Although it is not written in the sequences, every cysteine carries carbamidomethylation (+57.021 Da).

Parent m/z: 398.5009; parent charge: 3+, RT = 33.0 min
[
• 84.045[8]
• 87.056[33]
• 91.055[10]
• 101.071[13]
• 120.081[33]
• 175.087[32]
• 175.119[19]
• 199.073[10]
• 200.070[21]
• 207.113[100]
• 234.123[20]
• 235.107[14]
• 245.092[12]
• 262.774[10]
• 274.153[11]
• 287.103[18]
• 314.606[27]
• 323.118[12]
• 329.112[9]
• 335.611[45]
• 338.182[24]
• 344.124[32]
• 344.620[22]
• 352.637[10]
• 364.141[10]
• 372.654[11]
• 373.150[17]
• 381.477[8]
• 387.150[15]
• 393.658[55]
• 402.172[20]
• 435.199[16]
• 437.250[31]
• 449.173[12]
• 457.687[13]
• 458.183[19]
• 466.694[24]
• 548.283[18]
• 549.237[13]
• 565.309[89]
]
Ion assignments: nothing assigned
Candidates, best first: no reliable match

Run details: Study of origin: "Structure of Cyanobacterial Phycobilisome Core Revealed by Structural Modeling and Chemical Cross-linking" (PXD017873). Derived from Synechocystis sp. PCC 6803 substr. GT-S. Sample conditions: treatment: BS3 chemical cross-linking. Digestion enzyme: trypsin. Spectra from Q Exactive HF.